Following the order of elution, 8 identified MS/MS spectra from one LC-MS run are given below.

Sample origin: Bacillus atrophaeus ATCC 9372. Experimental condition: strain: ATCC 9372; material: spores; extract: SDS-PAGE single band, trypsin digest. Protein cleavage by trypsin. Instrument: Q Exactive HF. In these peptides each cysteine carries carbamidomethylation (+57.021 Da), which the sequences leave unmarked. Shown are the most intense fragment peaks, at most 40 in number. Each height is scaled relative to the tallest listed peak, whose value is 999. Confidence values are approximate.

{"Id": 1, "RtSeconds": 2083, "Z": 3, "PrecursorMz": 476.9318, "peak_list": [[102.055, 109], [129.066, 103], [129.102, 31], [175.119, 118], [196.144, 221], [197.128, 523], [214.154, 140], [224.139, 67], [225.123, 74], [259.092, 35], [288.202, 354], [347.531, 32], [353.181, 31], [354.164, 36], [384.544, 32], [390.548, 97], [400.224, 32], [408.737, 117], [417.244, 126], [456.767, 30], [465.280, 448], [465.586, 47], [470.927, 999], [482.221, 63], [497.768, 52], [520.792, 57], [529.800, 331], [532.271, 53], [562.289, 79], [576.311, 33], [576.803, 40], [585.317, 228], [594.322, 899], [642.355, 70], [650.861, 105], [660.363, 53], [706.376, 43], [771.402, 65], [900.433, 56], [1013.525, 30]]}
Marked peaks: 175.119 (y_1) | 288.202 (y_2) | 417.244 (y_3) | 532.271 (y_4) | 660.363 (y_5) | 408.737 (y_6 2+) | 465.280 (y_7 2+) | 529.800 (y_8 2+) | 594.322 (y_9 2+) | 650.861 (y_10 2+) | 642.355 (y_5-H2O) | 456.767 (y_7-NH3 2+) | 520.792 (y_8-H2O 2+) | 585.317 (y_9-H2O 2+) | 224.139 (b_2-H2O) | 225.123 (b_2-NH3) | 353.181 (b_3-H2O) | 354.164 (b_3-NH3) | 482.221 (b_4-H2O) | 497.768 (b_8-H2O 2+) | 562.289 (b_9-H2O 2+) | 214.154 (a_2) | 470.927 (p-H2O 3+) | 259.092 (internal EE) | 102.055 (Imm-E)
Peptide candidates:
#1 QIEEIRKDELR (very high)
Modifications: none; Precursor mass error: +0.2 ppm; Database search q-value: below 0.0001

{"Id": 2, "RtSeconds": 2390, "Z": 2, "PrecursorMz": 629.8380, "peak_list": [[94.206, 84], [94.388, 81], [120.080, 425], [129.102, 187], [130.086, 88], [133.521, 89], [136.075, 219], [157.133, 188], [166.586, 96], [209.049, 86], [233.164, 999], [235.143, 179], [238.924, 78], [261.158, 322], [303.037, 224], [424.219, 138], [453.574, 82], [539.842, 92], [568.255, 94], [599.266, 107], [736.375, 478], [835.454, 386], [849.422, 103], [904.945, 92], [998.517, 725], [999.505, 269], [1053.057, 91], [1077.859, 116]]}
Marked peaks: 736.375 (y_7) | 835.454 (y_8) | 998.517 (y_9) | 261.158 (b_2) | 424.219 (b_3) | 129.102 (y_1-H2O) | 130.086 (y_1-NH3) | 233.164 (a_2) | 120.080 (Imm-F) | 136.075 (Imm-Y)
Peptide candidates:
#1 FIYVSSETGKK (high)
Modifications: none; Precursor mass error: +0.7 ppm; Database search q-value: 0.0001

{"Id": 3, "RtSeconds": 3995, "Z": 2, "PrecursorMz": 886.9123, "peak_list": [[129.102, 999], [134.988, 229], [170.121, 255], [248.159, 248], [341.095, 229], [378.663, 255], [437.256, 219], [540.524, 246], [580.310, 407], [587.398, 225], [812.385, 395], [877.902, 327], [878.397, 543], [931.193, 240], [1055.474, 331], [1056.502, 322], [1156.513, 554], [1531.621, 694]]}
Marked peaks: 248.159 (y_2) | 580.310 (y_5) | 812.385 (y_7) | 1055.474 (y_9) | 1156.513 (y_10) | 1531.621 (y_13) | 129.102 (y_1-H2O) | 877.902 (p-H2O 2+) | 878.397 (p-NH3 2+)
Peptide candidates:
#1 KIDEMTNETMGQFTK (high)
Modifications: none; Precursor mass error: -1.1 ppm; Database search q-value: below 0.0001

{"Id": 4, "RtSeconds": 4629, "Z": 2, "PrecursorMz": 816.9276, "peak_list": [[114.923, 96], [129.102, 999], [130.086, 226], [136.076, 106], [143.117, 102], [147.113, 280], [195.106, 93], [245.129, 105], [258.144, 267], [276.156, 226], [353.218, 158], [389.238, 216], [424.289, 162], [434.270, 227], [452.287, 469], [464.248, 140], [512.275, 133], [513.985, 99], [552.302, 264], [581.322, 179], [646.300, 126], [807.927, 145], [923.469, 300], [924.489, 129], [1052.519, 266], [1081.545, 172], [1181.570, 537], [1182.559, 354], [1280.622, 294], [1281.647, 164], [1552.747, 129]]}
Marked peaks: 147.113 (y_1) | 276.156 (y_2) | 389.238 (y_3) | 552.302 (y_4) | 923.469 (y_8) | 1052.519 (y_9) | 1181.570 (y_10) | 1280.622 (y_11) | 353.218 (b_3) | 452.287 (b_4) | 581.322 (b_5) | 1081.545 (b_10) | 129.102 (y_1-H2O) | 130.086 (y_1-NH3) | 258.144 (y_2-H2O) | 434.270 (b_4-H2O) | 424.289 (a_4) | 807.927 (p-H2O 2+) | 136.076 (Imm-Y)
Peptide candidates:
#1 (-17.03)-QIKVEEGQSVYIEK (very high)
Modifications: cyclisation to pyroglutamate on the N-terminus; Precursor mass error: -0.0 ppm; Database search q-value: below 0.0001

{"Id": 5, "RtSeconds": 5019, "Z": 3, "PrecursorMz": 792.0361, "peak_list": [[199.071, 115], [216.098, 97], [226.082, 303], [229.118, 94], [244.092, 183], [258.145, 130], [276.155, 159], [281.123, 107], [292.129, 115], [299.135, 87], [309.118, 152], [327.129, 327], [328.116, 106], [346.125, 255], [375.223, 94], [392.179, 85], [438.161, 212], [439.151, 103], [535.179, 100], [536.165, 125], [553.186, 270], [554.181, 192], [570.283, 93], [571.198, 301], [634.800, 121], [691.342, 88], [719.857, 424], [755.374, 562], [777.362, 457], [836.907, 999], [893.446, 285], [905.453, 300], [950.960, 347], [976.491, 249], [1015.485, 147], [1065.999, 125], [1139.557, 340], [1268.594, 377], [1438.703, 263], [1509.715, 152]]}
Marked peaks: 276.155 (y_2) | 375.223 (y_3) | 777.362 (y_7) | 905.453 (y_8) | 976.491 (y_9) | 1139.557 (y_10) | 570.283 (y_10 2+) | 1268.594 (y_11) | 634.800 (y_11 2+) | 691.342 (y_12 2+) | 1438.703 (y_13) | 719.857 (y_13 2+) | 755.374 (y_14 2+) | 836.907 (y_15 2+) | 893.446 (y_16 2+) | 950.960 (y_17 2+) | 1015.485 (y_18 2+) | 1065.999 (y_19 2+) | 244.092 (b_2) | 258.145 (y_2-H2O) | 226.082 (b_2-H2O) | 327.129 (b_3-H2O) | 328.116 (b_3-NH3) | 571.198 (b_5-H2O) | 216.098 (a_2) | 229.118 (internal DI) | 292.129 (internal YAG) | 346.125 (internal TED) | 392.179 (internal DIY)
Peptide candidates:
#1 ENTEDIYAGIEYAKGSEEVEK (very high)
Modifications: none; Precursor mass error: +0.2 ppm; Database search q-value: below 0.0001

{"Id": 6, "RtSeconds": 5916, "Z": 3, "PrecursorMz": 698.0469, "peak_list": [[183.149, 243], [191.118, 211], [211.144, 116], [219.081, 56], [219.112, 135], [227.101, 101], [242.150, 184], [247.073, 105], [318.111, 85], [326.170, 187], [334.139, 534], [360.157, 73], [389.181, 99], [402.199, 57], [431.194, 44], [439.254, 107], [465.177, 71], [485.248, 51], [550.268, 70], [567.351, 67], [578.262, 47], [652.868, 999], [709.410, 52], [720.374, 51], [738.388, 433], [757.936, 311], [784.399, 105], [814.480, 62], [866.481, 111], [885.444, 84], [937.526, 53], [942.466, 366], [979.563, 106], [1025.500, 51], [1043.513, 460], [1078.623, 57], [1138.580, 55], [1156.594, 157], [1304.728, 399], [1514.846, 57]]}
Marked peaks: 738.388 (y_6) | 866.481 (y_7) | 979.563 (y_8) | 1078.623 (y_9) | 1304.728 (y_11) | 652.868 (y_11 2+) | 709.410 (y_12 2+) | 757.936 (y_13 2+) | 814.480 (y_14 2+) | 219.112 (b_2) | 334.139 (b_3) | 465.177 (b_4) | 578.262 (b_5) | 885.444 (b_8) | 720.374 (y_6-H2O) | 191.118 (a_2) | 550.268 (a_5) | 183.149 (internal LP-CO) | 211.144 (internal LP) | 219.081 (internal DM-CO) | 227.101 (internal PE) | 247.073 (internal DM) | 318.111 (internal ADM) | 326.170 (internal PEV) | 360.157 (internal DML) | 431.194 (internal ADML) | 439.254 (internal IPEV) | 567.351 (internal PEVLK)
Peptide candidates:
#1 FADMLPIPEVLKPHQQTK (very high)
Modifications: none; Precursor mass error: +0.1 ppm; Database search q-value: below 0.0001

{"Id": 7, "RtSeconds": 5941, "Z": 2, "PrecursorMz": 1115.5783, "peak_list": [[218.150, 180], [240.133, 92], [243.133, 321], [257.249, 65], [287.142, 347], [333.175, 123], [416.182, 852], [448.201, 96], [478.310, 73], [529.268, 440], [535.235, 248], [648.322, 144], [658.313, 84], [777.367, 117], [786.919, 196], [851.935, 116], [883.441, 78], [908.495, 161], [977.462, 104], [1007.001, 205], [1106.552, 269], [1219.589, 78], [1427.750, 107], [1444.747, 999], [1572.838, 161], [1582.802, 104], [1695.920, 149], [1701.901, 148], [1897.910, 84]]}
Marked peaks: 218.150 (y_2) | 333.175 (y_3) | 448.201 (y_4) | 535.235 (y_5) | 648.322 (y_6) | 777.367 (y_7) | 977.462 (y_9) | 1219.589 (y_11) | 1444.747 (y_13) | 1572.838 (y_14) | 786.919 (y_14 2+) | 1701.901 (y_15) | 287.142 (b_2) | 416.182 (b_3) | 529.268 (b_4) | 658.313 (b_5) | 1695.920 (b_14) | 1007.001 (b_17 2+) | 243.133 (internal IE)
Peptide candidates:
#1 (+42.01)-MIEIEKPKIETVEISDDAK (very high)
Modifications: acetylation on the N-terminus; Precursor mass error: -1.3 ppm; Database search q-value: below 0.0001

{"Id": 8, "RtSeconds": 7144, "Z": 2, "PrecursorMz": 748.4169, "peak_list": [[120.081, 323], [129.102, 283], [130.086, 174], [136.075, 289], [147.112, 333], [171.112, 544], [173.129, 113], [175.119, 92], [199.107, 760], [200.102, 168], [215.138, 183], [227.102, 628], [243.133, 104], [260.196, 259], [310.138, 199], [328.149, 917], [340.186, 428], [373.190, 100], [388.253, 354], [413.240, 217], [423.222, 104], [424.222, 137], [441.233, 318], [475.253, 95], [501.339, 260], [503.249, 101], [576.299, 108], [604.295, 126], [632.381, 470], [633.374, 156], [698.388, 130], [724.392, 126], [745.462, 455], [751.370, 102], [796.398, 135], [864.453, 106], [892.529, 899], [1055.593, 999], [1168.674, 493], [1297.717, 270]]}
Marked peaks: 147.112 (y_1) | 260.196 (y_2) | 388.253 (y_4) | 501.339 (y_5) | 632.381 (y_6) | 745.462 (y_7) | 892.529 (y_8) | 1055.593 (y_9) | 1168.674 (y_10) | 1297.717 (y_11) | 199.107 (b_2) | 328.149 (b_3) | 441.233 (b_4) | 604.295 (b_5) | 751.370 (b_6) | 864.453 (b_7) | 129.102 (y_1-H2O) | 130.086 (y_1-NH3) | 310.138 (b_3-H2O) | 423.222 (b_4-H2O) | 171.112 (a_2) | 413.240 (a_4) | 576.299 (a_5) | 215.138 (internal EL-CO) | 227.102 (internal PE) | 243.133 (internal EL) | 340.186 (internal PEL) | 373.190 (internal MLGA) | 424.222 (internal LYF) | 503.249 (internal PELY) | 120.081 (Imm-F) | 136.075 (Imm-Y)
Peptide candidates:
#1 TPELYFIMLGAIK (very high)
Modifications: none; Precursor mass error: +2.4 ppm; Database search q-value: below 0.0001